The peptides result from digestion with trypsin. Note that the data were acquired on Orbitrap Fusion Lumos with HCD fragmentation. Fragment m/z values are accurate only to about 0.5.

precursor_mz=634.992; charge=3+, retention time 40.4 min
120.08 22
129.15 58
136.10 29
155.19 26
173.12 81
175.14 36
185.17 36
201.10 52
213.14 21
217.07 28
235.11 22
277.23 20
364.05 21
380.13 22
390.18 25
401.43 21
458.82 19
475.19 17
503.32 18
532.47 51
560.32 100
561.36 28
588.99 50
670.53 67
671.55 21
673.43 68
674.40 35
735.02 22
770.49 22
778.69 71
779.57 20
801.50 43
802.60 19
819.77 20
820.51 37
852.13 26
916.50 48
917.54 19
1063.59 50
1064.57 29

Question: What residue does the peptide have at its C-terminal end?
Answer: Residue: arginine (R).

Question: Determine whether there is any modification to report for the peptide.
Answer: Yes (oxidation on M3).

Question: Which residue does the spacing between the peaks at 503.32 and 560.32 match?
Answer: It works out to 57.00, which fits glycine (G) (residue mass 57.02).

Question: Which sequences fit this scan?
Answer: AEM(+15.99)SEYLFDKLGLSKR
Est. probability: 0.99
Other contenders: none

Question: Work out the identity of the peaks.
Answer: 120.08 (Imm-F), 136.10 (Imm-Y), 173.12 (a2), 175.14 (y1), 201.10 (b2), 390.18 (y3), 401.43 (y7²⁺), 458.82 (y8²⁺), 503.32 (y4), 532.47 (y9²⁺), 560.32 (y5), 561.36 (y5 13C), 588.99 (y10²⁺), 670.53 (y11²⁺), 673.43 (y6), 674.40 (y6 13C), 735.02 (y12²⁺), 778.69 (y13²⁺), 801.50 (y7), 802.60 (y7 13C), 852.13 (y14²⁺), 916.50 (y8 or y15²⁺), 1063.59 (y9), 1064.57 (y9 13C)

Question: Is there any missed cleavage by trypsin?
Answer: The sequence shows 2: after K10 and K15.